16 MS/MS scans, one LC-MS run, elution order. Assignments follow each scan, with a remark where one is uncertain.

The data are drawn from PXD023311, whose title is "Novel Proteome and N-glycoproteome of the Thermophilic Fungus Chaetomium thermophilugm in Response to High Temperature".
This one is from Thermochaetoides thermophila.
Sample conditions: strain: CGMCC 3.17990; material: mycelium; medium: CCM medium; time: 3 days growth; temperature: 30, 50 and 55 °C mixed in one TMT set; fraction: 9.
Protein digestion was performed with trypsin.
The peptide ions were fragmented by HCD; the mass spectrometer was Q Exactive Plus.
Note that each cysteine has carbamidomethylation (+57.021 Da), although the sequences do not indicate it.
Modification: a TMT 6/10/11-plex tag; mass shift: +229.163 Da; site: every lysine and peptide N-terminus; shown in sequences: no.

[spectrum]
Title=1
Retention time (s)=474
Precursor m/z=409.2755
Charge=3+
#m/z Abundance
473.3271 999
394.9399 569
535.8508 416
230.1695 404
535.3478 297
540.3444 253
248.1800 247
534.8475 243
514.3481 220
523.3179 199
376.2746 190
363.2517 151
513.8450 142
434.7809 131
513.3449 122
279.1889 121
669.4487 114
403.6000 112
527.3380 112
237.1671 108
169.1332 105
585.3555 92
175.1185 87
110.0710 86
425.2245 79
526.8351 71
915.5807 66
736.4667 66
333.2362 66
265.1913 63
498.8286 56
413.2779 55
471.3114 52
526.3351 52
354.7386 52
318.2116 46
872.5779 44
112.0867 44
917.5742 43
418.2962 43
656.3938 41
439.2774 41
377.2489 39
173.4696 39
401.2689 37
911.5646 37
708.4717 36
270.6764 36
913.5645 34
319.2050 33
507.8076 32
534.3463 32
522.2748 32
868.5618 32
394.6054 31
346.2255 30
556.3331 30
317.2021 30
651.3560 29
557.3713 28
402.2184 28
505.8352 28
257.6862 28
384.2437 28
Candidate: unknown

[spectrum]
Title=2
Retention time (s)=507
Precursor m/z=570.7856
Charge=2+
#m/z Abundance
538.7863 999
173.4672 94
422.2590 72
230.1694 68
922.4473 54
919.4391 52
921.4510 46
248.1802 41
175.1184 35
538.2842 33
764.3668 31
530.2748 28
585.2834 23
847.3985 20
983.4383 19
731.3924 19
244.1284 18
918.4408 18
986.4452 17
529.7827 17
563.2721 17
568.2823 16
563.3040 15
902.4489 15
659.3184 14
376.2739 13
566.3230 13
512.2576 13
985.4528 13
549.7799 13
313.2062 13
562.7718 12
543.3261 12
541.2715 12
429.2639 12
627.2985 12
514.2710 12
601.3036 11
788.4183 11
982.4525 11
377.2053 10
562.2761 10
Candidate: M[Oxidation]YSPAGNR (confidence 75%)
Peak annotations: {"y1": 175.1184, "y5": 514.2710, "y6": 601.3036, "y7": 764.3668, "b1": 377.2053, "b3": 627.2985, "b3-CH4SO": 563.3040, "b5-CH4SO": 731.3924, "b7-CH4SO": 902.4489, "precursor-CH4SO++": 538.7863, "precursor-NH3++": 562.2761, "whole tag": 230.1694}

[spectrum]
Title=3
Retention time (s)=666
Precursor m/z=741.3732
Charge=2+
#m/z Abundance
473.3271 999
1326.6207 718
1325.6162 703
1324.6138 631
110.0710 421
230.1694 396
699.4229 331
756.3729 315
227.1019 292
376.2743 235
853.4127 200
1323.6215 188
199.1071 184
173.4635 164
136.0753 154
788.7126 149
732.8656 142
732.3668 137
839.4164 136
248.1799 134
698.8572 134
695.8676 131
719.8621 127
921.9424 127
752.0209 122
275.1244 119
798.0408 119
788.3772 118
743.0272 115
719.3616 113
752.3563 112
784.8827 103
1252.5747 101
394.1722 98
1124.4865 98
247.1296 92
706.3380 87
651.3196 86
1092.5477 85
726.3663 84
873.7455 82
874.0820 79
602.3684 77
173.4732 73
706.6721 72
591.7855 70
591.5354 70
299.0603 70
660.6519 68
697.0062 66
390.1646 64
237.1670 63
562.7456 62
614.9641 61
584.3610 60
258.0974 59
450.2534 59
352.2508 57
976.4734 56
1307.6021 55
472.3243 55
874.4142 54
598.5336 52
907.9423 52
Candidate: unassigned

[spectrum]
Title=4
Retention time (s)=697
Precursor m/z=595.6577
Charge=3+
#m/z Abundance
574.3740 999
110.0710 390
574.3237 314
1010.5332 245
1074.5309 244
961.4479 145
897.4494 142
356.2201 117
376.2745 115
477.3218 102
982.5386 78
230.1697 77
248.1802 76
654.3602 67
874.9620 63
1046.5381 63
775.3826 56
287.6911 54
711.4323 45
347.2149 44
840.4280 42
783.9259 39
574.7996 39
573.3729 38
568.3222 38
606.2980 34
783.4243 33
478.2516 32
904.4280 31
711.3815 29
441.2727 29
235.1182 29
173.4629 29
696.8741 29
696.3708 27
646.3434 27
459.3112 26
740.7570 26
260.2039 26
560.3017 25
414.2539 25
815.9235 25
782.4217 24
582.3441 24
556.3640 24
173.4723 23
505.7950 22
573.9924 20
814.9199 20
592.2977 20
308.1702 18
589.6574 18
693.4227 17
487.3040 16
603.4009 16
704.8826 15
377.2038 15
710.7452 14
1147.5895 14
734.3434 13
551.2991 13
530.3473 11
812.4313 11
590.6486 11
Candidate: unidentified

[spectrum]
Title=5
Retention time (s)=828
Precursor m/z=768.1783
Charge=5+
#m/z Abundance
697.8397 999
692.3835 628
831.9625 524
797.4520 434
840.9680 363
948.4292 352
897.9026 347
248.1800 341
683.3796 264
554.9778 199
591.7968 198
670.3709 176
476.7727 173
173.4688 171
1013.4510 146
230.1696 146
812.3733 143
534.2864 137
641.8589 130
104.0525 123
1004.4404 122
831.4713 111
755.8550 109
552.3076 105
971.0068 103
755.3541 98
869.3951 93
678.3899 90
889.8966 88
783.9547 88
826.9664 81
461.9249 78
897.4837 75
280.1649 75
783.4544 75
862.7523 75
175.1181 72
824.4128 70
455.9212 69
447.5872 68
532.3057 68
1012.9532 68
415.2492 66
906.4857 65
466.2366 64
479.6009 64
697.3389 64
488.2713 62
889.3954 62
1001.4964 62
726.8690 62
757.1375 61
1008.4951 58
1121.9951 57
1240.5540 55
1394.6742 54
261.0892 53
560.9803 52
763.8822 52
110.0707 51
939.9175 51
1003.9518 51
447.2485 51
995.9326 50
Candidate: no confident match

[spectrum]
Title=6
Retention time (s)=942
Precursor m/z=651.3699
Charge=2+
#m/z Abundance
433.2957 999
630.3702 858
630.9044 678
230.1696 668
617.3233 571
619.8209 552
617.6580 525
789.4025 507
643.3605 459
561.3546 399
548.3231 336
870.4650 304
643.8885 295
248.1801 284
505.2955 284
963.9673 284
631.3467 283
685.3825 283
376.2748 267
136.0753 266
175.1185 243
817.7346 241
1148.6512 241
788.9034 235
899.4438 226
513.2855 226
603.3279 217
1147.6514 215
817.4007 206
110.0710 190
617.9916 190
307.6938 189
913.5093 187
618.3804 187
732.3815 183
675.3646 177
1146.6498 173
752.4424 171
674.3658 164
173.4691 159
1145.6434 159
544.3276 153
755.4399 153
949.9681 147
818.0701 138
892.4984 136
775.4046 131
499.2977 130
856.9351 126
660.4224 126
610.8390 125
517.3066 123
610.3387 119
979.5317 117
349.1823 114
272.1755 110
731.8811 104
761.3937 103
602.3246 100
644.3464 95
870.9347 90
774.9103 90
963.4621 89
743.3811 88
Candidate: none found

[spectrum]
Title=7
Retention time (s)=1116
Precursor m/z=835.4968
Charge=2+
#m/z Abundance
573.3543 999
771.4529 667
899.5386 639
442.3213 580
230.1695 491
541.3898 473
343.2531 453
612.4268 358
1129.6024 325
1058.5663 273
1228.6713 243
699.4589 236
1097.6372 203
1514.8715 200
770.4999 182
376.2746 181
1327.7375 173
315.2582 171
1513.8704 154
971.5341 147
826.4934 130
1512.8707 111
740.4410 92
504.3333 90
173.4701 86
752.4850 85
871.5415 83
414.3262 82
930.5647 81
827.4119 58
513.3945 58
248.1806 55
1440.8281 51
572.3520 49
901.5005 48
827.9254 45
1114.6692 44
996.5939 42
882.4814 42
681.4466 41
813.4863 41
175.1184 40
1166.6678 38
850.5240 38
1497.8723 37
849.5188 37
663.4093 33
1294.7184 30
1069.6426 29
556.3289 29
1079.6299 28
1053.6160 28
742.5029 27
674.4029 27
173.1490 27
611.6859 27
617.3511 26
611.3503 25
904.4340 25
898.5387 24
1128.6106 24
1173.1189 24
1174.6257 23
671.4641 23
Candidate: no confident match

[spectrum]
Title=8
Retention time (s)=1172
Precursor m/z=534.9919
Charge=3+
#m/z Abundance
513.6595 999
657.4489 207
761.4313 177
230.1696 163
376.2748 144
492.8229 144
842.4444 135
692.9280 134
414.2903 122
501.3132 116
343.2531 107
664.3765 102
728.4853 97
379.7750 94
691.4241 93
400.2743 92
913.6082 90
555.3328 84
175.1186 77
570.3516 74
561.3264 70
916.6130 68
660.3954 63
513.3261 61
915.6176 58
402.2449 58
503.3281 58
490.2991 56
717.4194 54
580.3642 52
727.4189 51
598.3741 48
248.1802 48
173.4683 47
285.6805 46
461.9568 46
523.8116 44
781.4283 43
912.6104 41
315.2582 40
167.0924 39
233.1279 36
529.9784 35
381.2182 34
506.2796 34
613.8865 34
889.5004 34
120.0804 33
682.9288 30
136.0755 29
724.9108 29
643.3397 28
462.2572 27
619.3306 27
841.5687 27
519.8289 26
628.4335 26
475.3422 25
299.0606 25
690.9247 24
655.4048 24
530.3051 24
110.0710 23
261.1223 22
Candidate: M[Oxidation]LEPELLKR (confidence 60%)
Peak annotations: {"y1": 175.1186, "y4++": 379.7750, "y6++": 492.8229, "y8++": 613.8865, "b3": 619.3306, "y3-NH3": 628.4335, "b3-CH4SO": 555.3328, "b5-CH4SO": 781.4283, "precursor-CH4SO+++": 513.6595, "whole tag": 230.1696}

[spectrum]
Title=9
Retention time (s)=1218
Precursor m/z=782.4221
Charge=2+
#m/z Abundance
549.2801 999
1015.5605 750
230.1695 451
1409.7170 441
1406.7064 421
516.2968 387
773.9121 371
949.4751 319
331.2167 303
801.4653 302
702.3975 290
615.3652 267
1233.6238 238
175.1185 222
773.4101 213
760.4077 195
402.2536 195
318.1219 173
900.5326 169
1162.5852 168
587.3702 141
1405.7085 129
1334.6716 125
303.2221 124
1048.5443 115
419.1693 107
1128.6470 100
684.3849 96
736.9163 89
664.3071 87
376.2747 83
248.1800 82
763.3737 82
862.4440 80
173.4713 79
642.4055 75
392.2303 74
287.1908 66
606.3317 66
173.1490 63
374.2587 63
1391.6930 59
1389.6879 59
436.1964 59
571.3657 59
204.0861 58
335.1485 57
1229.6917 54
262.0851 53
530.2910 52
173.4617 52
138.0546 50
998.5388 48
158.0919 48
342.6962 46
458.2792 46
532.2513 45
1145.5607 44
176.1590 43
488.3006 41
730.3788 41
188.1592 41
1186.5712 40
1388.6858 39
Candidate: not identified

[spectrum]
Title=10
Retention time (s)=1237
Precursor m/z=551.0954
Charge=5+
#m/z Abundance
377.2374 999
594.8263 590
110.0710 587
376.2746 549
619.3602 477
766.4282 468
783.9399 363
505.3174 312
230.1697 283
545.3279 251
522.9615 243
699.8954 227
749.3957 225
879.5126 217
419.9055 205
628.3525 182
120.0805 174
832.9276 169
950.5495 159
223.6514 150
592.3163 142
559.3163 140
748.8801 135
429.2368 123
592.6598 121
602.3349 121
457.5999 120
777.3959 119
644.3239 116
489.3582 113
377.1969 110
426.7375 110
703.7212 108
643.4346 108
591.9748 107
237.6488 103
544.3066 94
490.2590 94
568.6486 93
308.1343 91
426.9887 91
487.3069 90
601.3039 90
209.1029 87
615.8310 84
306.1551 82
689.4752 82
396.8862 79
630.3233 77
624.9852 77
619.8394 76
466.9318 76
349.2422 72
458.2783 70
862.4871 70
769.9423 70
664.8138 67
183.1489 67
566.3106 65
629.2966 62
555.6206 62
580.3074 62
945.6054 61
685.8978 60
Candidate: no confident match

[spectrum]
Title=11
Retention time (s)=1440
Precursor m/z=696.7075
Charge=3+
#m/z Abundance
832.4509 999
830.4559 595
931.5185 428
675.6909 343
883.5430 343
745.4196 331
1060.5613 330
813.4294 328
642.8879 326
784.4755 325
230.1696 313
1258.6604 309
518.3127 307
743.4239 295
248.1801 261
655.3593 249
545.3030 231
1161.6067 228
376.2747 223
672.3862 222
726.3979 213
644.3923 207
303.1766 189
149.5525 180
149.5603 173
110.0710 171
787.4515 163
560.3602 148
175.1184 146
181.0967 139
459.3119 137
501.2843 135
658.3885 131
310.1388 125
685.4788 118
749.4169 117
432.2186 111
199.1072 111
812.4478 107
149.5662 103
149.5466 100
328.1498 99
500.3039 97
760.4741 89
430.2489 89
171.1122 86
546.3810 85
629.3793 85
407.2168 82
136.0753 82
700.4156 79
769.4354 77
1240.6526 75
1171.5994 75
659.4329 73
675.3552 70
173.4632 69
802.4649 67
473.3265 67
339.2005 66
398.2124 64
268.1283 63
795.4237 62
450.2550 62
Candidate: MATVDALPMVSPSRDLR (confidence 30%)
Peak annotations: {"y1": 175.1184, "y6": 743.4239, "y7": 830.4559, "y9": 1060.5613, "b7": 931.5185, "b10": 1258.6604, "y6-NH3": 726.3979, "y7-H2O": 812.4478, "y7-NH3": 813.4294, "y7-NH3++": 407.2168, "b10-H2O": 1240.6526, "whole tag": 230.1696}

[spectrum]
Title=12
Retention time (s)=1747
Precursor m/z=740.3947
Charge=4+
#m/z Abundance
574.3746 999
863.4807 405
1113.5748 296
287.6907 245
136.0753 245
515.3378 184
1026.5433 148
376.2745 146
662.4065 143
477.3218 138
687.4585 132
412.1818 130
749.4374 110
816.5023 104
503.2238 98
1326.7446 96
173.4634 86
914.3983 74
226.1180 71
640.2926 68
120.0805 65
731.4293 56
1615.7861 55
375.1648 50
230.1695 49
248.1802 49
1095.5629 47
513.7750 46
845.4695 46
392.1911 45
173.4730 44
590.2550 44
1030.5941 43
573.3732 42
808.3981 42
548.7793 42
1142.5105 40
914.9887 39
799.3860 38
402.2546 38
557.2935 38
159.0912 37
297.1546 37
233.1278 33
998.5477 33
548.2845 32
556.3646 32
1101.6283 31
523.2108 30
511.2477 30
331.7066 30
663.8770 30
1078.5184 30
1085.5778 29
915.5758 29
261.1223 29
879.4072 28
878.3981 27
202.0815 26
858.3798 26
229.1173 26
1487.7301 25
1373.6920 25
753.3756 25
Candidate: unassigned

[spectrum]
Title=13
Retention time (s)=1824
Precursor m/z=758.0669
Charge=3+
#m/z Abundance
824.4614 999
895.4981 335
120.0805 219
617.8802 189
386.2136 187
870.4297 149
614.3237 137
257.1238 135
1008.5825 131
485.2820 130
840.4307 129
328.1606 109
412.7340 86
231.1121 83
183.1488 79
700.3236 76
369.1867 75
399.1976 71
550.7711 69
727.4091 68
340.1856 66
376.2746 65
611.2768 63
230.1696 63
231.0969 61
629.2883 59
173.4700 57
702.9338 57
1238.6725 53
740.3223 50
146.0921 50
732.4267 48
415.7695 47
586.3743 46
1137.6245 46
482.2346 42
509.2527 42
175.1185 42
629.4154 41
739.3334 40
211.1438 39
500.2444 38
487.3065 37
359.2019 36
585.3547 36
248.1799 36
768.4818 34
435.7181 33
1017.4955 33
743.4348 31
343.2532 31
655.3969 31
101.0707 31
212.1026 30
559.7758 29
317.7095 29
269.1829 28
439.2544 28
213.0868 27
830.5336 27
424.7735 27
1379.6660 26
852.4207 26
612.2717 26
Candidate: unassigned

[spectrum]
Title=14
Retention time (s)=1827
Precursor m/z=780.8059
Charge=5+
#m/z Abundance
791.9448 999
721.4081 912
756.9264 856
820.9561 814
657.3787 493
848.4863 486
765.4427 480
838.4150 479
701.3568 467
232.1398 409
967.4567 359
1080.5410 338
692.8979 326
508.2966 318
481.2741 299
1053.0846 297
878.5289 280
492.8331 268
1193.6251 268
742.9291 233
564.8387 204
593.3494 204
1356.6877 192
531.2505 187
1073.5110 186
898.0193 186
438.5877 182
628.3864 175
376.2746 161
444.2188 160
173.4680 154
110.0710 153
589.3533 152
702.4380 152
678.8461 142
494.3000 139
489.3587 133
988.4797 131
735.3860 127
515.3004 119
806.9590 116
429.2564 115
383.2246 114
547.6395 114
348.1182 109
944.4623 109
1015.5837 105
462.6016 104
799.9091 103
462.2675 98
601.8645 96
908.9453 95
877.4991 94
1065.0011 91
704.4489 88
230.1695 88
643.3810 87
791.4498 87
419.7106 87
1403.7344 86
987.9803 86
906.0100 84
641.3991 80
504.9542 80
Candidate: unidentified

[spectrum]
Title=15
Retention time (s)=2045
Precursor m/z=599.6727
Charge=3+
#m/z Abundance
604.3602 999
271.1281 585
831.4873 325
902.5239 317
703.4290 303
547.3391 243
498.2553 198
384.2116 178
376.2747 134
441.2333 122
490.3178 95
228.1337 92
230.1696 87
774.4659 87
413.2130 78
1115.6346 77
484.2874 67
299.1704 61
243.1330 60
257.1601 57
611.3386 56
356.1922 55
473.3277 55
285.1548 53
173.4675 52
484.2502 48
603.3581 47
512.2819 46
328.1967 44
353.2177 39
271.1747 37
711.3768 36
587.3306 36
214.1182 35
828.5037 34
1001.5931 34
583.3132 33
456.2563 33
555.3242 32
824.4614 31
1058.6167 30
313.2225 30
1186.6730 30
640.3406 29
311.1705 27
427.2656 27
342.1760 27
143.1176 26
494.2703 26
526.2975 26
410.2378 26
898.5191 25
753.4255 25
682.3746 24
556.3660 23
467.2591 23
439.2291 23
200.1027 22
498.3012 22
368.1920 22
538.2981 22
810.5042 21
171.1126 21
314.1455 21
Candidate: no confident match

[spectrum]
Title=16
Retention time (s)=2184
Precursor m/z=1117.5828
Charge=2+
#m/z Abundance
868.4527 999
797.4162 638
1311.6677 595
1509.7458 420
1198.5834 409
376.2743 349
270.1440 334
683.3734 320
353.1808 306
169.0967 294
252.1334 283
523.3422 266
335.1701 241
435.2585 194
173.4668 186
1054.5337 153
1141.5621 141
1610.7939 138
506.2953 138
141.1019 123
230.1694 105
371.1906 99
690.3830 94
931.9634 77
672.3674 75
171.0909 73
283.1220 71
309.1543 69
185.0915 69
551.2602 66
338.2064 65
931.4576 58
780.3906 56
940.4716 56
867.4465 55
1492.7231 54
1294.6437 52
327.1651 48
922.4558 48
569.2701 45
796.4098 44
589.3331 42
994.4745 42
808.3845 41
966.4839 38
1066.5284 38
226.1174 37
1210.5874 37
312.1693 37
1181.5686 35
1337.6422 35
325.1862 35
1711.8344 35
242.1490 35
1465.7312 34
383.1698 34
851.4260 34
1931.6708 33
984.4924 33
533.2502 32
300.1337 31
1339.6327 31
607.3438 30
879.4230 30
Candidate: none found